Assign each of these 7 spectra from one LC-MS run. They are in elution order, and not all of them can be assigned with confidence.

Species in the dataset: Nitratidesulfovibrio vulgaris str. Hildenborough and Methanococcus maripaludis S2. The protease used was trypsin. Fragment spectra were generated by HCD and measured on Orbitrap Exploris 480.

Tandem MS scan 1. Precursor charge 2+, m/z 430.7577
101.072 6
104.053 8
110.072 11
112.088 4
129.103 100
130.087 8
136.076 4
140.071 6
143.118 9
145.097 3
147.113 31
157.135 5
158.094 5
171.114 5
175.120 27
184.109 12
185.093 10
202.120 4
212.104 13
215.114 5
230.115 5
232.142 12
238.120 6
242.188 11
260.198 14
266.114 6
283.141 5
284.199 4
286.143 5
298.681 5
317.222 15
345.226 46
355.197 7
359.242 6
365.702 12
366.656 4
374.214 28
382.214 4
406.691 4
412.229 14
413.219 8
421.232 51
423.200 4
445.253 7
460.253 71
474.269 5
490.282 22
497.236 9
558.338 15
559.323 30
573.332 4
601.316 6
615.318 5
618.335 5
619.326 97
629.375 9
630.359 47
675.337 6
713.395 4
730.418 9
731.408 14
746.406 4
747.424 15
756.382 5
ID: LKEMALR
Reliability: 0.98
Chemical formula: C37H69N11O10S; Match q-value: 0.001; Source protein: DNA 3'-5' helicase (DVU_2062, Q72AD5); Residues: 77-83; Protein's organism: Nitratidesulfovibrio vulgaris
Fragment ions:
101.072 6 unknown
104.053 8 imm M
110.072 11 unknown
112.088 4 imm R-NH3
129.103 100 unknown
130.087 8 unknown
136.076 4 unknown
140.071 6 unknown
143.118 9 unknown
145.097 3 unknown
147.113 31 unknown
157.135 5 unknown
158.094 5 y1-NH3
171.114 5 unknown
175.120 27 y1
184.109 12 unknown
185.093 10 unknown
202.120 4 unknown
212.104 13 unknown
215.114 5 unknown
230.115 5 unknown
232.142 12 unknown
238.120 6 unknown
242.188 11 b2
260.198 14 unknown
266.114 6 unknown
283.141 5 unknown
284.199 4 unknown
286.143 5 unknown
298.681 5 unknown
317.222 15 unknown
345.226 46 unknown
355.197 7 unknown
359.242 6 y3
365.702 12 y6-NH3(2+)
366.656 4 unknown
374.214 28 y6(2+)
382.214 4 unknown
406.691 4 unknown
412.229 14 unknown
413.219 8 unknown
421.232 51 unknown
423.200 4 unknown
445.253 7 unknown
460.253 71 unknown
474.269 5 unknown
490.282 22 y4
497.236 9 unknown
558.338 15 unknown
559.323 30 unknown
573.332 4 unknown
601.316 6 y5-H2O
615.318 5 unknown
618.335 5 unknown
619.326 97 y5
629.375 9 unknown
630.359 47 unknown
675.337 6 unknown
713.395 4 unknown
730.418 9 unknown
731.408 14 unknown
746.406 4 unknown
747.424 15 y6
756.382 5 unknown

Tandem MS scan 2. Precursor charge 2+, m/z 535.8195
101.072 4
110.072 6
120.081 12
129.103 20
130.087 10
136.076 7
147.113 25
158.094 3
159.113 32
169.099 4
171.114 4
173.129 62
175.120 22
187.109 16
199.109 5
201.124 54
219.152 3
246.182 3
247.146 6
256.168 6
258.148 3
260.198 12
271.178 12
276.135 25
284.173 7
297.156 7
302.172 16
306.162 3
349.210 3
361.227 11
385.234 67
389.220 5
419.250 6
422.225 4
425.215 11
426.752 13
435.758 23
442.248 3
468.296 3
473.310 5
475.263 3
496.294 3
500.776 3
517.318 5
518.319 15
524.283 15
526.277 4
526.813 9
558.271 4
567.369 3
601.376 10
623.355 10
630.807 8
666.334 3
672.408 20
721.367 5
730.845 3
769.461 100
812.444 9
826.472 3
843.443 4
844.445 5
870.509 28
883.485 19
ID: SLTPAQQVVK
Reliability: 0.99
Chemical formula: C47H83N13O15; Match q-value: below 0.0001; Source protein: Signal recognition particle protein (ffh, Q72DT9); Residues: 67-76; Protein's organism: Nitratidesulfovibrio vulgaris
Fragment ions:
101.072 4 imm Q
110.072 6 unknown
120.081 12 unknown
129.103 20 y1-H2O
130.087 10 y1-NH3
136.076 7 unknown
147.113 25 y1
158.094 3 unknown
159.113 32 unknown
169.099 4 int PA
171.114 4 int TP-CO
173.129 62 a2
175.120 22 unknown
187.109 16 unknown
199.109 5 int TP
201.124 54 b2
219.152 3 unknown
246.182 3 y2
247.146 6 unknown
256.168 6 unknown
258.148 3 unknown
260.198 12 unknown
271.178 12 unknown
276.135 25 unknown
284.173 7 unknown
297.156 7 int PAQ
302.172 16 b3
306.162 3 unknown
349.210 3 unknown
361.227 11 unknown
385.234 67 y7(2+)
389.220 5 unknown
419.250 6 unknown
422.225 4 unknown
425.215 11 int PAQQ
426.752 13 y8-H2O(2+)
435.758 23 y8(2+)
442.248 3 unknown
468.296 3 unknown
473.310 5 y4
475.263 3 unknown
496.294 3 unknown
500.776 3 unknown
517.318 5 unknown
518.319 15 unknown
524.283 15 int PAQQV
526.277 4 unknown
526.813 9 p-H2O(2+)
558.271 4 unknown
567.369 3 unknown
601.376 10 y5
623.355 10 int PAQQVV
630.807 8 unknown
666.334 3 unknown
672.408 20 y6
721.367 5 unknown
730.845 3 unknown
769.461 100 y7
812.444 9 unknown
826.472 3 unknown
843.443 4 unknown
844.445 5 unknown
870.509 28 y8
883.485 19 unknown
Probable second peptide in the scan: SVAGGMVAIHK (2+), giving b2 187.109, b3 258.148, y2 284.173, y4 468.296, y8 812.444, y9 883.485

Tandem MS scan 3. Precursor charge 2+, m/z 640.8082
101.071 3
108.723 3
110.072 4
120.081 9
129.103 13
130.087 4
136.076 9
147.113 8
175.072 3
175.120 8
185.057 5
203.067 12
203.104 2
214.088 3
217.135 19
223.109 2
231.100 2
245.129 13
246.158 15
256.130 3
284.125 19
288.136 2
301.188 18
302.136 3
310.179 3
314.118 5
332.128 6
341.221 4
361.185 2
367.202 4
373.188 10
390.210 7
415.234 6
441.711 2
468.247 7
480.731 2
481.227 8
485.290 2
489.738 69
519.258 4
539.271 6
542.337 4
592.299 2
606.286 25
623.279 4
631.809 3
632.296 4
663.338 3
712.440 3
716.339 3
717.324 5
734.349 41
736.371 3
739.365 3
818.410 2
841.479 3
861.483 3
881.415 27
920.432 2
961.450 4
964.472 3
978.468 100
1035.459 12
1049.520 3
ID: DSVPFQSESQR isolated at M+1
Reliability: 0.90
Chemical formula: C53H82N16O21
Fragment ions:
101.071 3 imm Q
108.723 3 unknown
110.072 4 unknown
120.081 9 imm F
129.103 13 unknown
130.087 4 unknown
136.076 9 unknown
147.113 8 unknown
175.072 3 a2
175.120 8 y1
185.057 5 b2-H2O
203.067 12 b2
203.104 2 unknown
214.088 3 unknown
217.135 19 int PF-CO
223.109 2 unknown
231.100 2 unknown
245.129 13 int PF
246.158 15 unknown
256.130 3 unknown
284.125 19 b3-H2O
288.136 2 unknown
301.188 18 unknown
302.136 3 b3
310.179 3 unknown
314.118 5 unknown
332.128 6 unknown
341.221 4 unknown
361.185 2 unknown
367.202 4 unknown
373.188 10 y3-NH3
390.210 7 y3
415.234 6 unknown
441.711 2 unknown
468.247 7 unknown
480.731 2 y8-H2O(2+)
481.227 8 y8-NH3(2+)
485.290 2 unknown
489.738 69 y8(2+)
519.258 4 y4
539.271 6 y9(2+)
542.337 4 unknown
592.299 2 unknown
606.286 25 y5
623.279 4 unknown
631.809 3 unknown
632.296 4 unknown
663.338 3 unknown
712.440 3 unknown
716.339 3 y6-H2O
717.324 5 y6-NH3
734.349 41 y6
736.371 3 unknown
739.365 3 unknown
818.410 2 unknown
841.479 3 unknown
861.483 3 unknown
881.415 27 y7
920.432 2 unknown
961.450 4 y8-NH3
964.472 3 unknown
978.468 100 y8
1035.459 12 unknown
1049.520 3 unknown

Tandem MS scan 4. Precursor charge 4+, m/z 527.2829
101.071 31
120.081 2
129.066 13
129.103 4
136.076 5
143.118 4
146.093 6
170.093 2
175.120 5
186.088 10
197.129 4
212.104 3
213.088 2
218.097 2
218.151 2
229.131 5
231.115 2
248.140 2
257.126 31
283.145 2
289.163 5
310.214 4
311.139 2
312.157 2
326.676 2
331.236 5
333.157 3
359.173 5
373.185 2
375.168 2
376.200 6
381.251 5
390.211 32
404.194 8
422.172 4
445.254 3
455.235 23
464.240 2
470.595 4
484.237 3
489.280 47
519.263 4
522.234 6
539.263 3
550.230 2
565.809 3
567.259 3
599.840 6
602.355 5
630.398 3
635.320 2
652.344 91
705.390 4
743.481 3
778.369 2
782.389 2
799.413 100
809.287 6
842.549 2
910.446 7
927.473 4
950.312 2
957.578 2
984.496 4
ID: MPHVQGQVVGGATEIPTKEK
Reliability: 0.60
Fragment ions:
101.071 31 imm Q
120.081 2 unknown
129.066 13 unknown
129.103 4 y1-H2O
136.076 5 unknown
143.118 4 unknown
146.093 6 unknown
170.093 2 unknown
175.120 5 unknown
186.088 10 unknown
197.129 4 unknown
212.104 3 unknown
213.088 2 unknown
218.097 2 unknown
218.151 2 unknown
229.131 5 unknown
231.115 2 unknown
248.140 2 unknown
257.126 31 unknown
283.145 2 unknown
289.163 5 unknown
310.214 4 unknown
311.139 2 unknown
312.157 2 unknown
326.676 2 unknown
331.236 5 unknown
333.157 3 unknown
359.173 5 unknown
373.185 2 unknown
375.168 2 unknown
376.200 6 unknown
381.251 5 unknown
390.211 32 unknown
404.194 8 unknown
422.172 4 unknown
445.254 3 unknown
455.235 23 unknown
464.240 2 unknown
470.595 4 unknown
484.237 3 unknown
489.280 47 unknown
519.263 4 unknown
522.234 6 unknown
539.263 3 unknown
550.230 2 unknown
565.809 3 y11(2+)
567.259 3 unknown
599.840 6 unknown
602.355 5 y5
630.398 3 unknown
635.320 2 unknown
652.344 91 unknown
705.390 4 unknown
743.481 3 unknown
778.369 2 b7
782.389 2 unknown
799.413 100 unknown
809.287 6 unknown
842.549 2 unknown
910.446 7 unknown
927.473 4 unknown
950.312 2 unknown
957.578 2 unknown
984.496 4 unknown
Probable second peptide in the scan: AGQFYVTNR (2+), giving b2 129.066, y1 175.120, b3 257.126, y2 289.163, y3 390.211, b4 404.194, y4 489.280, b5 567.259, y5 652.344, y6 799.413, y7 927.473, y8 984.496

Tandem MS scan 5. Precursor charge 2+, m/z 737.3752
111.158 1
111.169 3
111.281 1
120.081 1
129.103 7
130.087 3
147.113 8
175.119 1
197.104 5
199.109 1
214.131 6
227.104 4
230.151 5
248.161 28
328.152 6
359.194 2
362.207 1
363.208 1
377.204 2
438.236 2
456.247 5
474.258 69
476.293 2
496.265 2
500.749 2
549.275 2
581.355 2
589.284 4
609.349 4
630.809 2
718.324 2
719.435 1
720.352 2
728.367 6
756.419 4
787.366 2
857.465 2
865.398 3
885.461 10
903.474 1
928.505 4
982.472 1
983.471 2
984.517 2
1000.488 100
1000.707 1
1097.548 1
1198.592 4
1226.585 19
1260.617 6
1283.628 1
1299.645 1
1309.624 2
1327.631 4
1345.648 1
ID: GRPANIFEDPETK
Reliability: 0.99
Chemical formula: C64H100N18O22; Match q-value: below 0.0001; Source protein: H(2)/formate:CoB-CoM heterodisulfide,ferredoxin reductase subunit A (hdrA, Q6LWL2); Residues: 455-467; Protein's organism: Methanococcus maripaludis
Fragment ions:
111.158 1 unknown
111.169 3 unknown
111.281 1 unknown
120.081 1 imm F
129.103 7 y1-H2O
130.087 3 y1-NH3
147.113 8 y1
175.119 1 unknown
197.104 5 b2-NH3
199.109 1 int PE-CO
214.131 6 b2
227.104 4 int PE
230.151 5 y2-H2O
248.161 28 y2
328.152 6 int PET
359.194 2 y3-H2O
362.207 1 unknown
363.208 1 unknown
377.204 2 y3
438.236 2 unknown
456.247 5 y4-H2O
474.258 69 y4
476.293 2 unknown
496.265 2 b5
500.749 2 b9(2+)
549.275 2 b10(2+)
581.355 2 a6
589.284 4 y5
609.349 4 b6
630.809 2 y11(2+)
718.324 2 y6
719.435 1 unknown
720.352 2 unknown
728.367 6 p-H2O(2+)
756.419 4 b7
787.366 2 unknown
857.465 2 a8
865.398 3 y7
885.461 10 b8
903.474 1 unknown
928.505 4 unknown
982.472 1 b9-H2O
983.471 2 b9-NH3
984.517 2 unknown
1000.488 100 b9
1000.707 1 unknown
1097.548 1 b10
1198.592 4 a11
1226.585 19 b11
1260.617 6 y11
1283.628 1 unknown
1299.645 1 a12
1309.624 2 b12-H2O
1327.631 4 b12
1345.648 1 unknown

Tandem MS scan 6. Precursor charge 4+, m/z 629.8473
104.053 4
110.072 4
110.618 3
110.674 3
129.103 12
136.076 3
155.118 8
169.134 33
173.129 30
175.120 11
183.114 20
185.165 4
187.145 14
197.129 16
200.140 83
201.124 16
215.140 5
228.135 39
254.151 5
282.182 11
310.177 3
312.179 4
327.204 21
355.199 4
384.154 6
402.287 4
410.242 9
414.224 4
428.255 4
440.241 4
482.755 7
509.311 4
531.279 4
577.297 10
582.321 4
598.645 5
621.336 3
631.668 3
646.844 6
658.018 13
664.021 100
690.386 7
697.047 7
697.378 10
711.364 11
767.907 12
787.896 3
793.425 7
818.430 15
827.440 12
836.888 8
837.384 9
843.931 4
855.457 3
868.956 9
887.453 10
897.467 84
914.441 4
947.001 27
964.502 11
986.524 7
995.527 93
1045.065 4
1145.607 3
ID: NLVTVPVGTTLEEAKHHLHQHR
Reliability: 0.99
Chemical formula: C110H178N36O32; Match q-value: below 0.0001; Source protein: Inosine-5'-monophosphate dehydrogenase (guaB, Q72D85); Residues: 157-178; Protein's organism: Nitratidesulfovibrio vulgaris
Fragment ions:
104.053 4 unknown
110.072 4 imm H
110.618 3 unknown
110.674 3 unknown
129.103 12 unknown
136.076 3 unknown
155.118 8 unknown
169.134 33 int VP-CO
173.129 30 int VT-CO
175.120 11 y1
183.114 20 int VT-H2O
185.165 4 unknown
187.145 14 int TL-CO
197.129 16 int VP
200.140 83 a2
201.124 16 int VT
215.140 5 int TL
228.135 39 b2
254.151 5 int PVG
282.182 11 unknown
310.177 3 b3-NH3
312.179 4 y2
327.204 21 b3
355.199 4 int PVGT
384.154 6 unknown
402.287 4 unknown
410.242 9 b4-H2O
414.224 4 y6(2+)
428.255 4 b4
440.241 4 y3
482.755 7 y7(2+)
509.311 4 b5-H2O
531.279 4 unknown
577.297 10 y4
582.321 4 y9(2+)
598.645 5 y15(3+)
621.336 3 unknown
631.668 3 y16(3+)
646.844 6 y10(2+)
658.018 13 unknown
664.021 100 y17(3+)
690.386 7 y5
697.047 7 y18(3+)
697.378 10 y18(3+) isotope
711.364 11 y11(2+)
767.907 12 y12(2+)
787.896 3 unknown
793.425 7 unknown
818.430 15 y13(2+)
827.440 12 y6
836.888 8 unknown
837.384 9 unknown
843.931 4 unknown
855.457 3 unknown
868.956 9 y14(2+)
887.453 10 unknown
897.467 84 y15(2+)
914.441 4 unknown
947.001 27 y16(2+)
964.502 11 y7
986.524 7 y17-H2O(2+)
995.527 93 y17(2+)
1045.065 4 y18(2+)
1145.607 3 unknown

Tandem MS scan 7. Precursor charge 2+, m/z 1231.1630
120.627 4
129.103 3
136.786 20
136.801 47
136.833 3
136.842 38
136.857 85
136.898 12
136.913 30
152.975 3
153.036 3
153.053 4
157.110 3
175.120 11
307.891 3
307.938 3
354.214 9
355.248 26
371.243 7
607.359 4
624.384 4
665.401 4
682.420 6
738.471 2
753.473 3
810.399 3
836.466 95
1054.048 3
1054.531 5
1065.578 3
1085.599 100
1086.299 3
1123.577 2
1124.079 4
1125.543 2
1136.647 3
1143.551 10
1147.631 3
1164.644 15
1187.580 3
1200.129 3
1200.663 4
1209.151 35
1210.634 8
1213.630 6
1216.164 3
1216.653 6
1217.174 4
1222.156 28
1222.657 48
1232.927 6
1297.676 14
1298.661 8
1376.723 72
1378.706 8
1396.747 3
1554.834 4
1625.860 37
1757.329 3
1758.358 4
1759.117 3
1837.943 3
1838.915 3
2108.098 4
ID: VVRPATPDASAVPDGTSSAPTLPVR
Reliability: 0.90
Chemical formula: C106H177N31O36; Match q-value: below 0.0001; Source protein: Translation initiation factor IF-2 (infB, Q72ER1); Residues: 202-226; Protein's organism: Nitratidesulfovibrio vulgaris
Fragment ions:
120.627 4 unknown
129.103 3 unknown
136.786 20 unknown
136.801 47 unknown
136.833 3 unknown
136.842 38 unknown
136.857 85 unknown
136.898 12 unknown
136.913 30 unknown
152.975 3 unknown
153.036 3 unknown
153.053 4 unknown
157.110 3 y1-H2O
175.120 11 y1
307.891 3 unknown
307.938 3 unknown
354.214 9 y3-NH3
355.248 26 b3
371.243 7 y3
607.359 4 b6-NH3
624.384 4 b6
665.401 4 y6-NH3
682.420 6 y6
738.471 2 unknown
753.473 3 y7
810.399 3 unknown
836.466 95 b8
1054.048 3 y22(2+)
1054.531 5 unknown
1065.578 3 b11
1085.599 100 y11
1086.299 3 unknown
1123.577 2 y23-NH3(2+)
1124.079 4 y23-NH3(2+) isotope
1125.543 2 unknown
1136.647 3 a12
1143.551 10 unknown
1147.631 3 unknown
1164.644 15 b12
1187.580 3 unknown
1200.129 3 unknown
1200.663 4 unknown
1209.151 35 unknown
1210.634 8 unknown
1213.630 6 unknown
1216.164 3 unknown
1216.653 6 unknown
1217.174 4 unknown
1222.156 28 p-H2O(2+)
1222.657 48 p-NH3(2+)
1232.927 6 unknown
1297.676 14 y13
1298.661 8 unknown
1376.723 72 b14
1378.706 8 unknown
1396.747 3 y14
1554.834 4 y16
1625.860 37 y17
1757.329 3 unknown
1758.358 4 unknown
1759.117 3 unknown
1837.943 3 y19
1838.915 3 unknown
2108.098 4 unknown